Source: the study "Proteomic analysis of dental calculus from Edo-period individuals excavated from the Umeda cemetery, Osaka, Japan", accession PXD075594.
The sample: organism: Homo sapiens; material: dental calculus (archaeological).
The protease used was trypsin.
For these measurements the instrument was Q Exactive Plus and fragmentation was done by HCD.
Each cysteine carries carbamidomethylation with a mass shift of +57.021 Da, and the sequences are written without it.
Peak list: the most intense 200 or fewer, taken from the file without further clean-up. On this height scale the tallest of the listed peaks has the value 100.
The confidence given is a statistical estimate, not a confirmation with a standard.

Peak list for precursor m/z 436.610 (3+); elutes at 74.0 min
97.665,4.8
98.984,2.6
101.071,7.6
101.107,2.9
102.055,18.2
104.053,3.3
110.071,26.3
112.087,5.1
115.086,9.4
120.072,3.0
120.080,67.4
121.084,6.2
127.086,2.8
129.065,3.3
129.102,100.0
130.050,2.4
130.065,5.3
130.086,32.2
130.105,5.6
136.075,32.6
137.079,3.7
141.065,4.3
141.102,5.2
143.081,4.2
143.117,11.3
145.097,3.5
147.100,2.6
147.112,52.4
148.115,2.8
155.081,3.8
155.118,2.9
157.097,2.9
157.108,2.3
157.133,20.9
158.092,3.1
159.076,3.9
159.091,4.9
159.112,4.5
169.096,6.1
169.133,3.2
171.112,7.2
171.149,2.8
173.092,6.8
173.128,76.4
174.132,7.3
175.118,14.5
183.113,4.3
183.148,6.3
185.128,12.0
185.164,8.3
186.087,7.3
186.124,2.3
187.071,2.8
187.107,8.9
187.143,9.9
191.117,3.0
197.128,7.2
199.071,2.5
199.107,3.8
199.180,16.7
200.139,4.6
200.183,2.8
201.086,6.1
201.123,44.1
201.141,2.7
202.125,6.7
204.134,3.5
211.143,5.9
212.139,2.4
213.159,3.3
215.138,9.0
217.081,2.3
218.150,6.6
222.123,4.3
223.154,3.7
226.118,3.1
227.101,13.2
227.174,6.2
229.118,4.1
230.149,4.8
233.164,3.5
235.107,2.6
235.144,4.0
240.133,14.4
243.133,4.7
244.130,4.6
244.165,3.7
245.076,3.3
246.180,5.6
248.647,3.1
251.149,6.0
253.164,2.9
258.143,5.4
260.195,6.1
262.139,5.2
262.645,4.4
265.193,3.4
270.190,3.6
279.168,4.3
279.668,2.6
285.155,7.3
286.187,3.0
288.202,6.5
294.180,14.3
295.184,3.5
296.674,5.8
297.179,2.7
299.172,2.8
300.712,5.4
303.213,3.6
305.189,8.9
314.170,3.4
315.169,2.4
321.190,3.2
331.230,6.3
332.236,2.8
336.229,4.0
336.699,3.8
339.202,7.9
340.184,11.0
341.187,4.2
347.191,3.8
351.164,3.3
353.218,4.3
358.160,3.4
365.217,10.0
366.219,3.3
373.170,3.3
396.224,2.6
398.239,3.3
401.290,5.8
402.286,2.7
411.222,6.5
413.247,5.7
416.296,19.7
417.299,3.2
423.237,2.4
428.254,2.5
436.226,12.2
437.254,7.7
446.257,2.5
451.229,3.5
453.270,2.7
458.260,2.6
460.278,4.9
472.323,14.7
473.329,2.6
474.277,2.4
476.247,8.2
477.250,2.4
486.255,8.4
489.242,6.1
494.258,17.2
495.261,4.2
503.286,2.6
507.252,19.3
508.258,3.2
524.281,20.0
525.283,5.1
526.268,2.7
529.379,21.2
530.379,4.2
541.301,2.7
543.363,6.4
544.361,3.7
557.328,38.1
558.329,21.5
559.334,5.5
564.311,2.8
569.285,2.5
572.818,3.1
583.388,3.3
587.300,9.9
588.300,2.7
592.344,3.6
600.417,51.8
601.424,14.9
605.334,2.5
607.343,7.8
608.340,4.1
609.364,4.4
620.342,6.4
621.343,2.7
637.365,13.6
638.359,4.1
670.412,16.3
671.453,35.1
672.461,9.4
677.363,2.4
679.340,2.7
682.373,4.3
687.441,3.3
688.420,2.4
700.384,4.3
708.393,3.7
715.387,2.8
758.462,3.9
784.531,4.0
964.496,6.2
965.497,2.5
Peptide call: (-17.03)-QKVGQIAAIIRK [99%]
Calculated mass: 1306.8085 Da
Backbone bonds with an ion: 10 of 11
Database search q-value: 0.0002
Stretches of unproven order: Q1-K2
Interpreted peaks:
- 147.112: y(1)+
- 303.213: y(2)+
- 416.296: y(3)+
- 529.379: y(4)+
- 265.193: y(4)++
- 600.417: y(5)+
- 300.712: y(5)++
- 671.453: y(6)+
- 336.229: y(6)++
- 784.531: y(7)+
- 240.133: b(2)+
- 339.202: b(3)+
- 396.224: b(4)+
- 524.281: b(5)+
- 262.645: b(5)++
- 637.365: b(6)+
- 129.102: y(1)-H2O+
- 130.086: y(1)-NH3+
- 286.187: y(2)-NH3+
- 200.139: y(3)-NH3++
- 583.388: y(5)-NH3+
- 222.123: b(2)-H2O+
- 321.190: b(3)-H2O+
- 507.252: b(5)-NH3+
- 620.342: b(6)-NH3+
- 212.139: a(2)+
- 285.155: int VGQ
- 299.172: int GQI
- 398.239: int VGQI
- 413.247: int KVGQ
- 101.071: immonium Q
- 101.107: immonium K
- 112.087: immonium R-NH3
- 148.115: y(1)+ 13C
- 417.299: y(3)+ 13C
- 508.258: b(5)-NH3+ 13C
- 525.283: b(5)+ 13C
- 530.379: y(4)+ 13C
- 601.424: y(5)+ 13C
- 621.343: b(6)-NH3+ 13C
- 672.461: y(6)+ 13C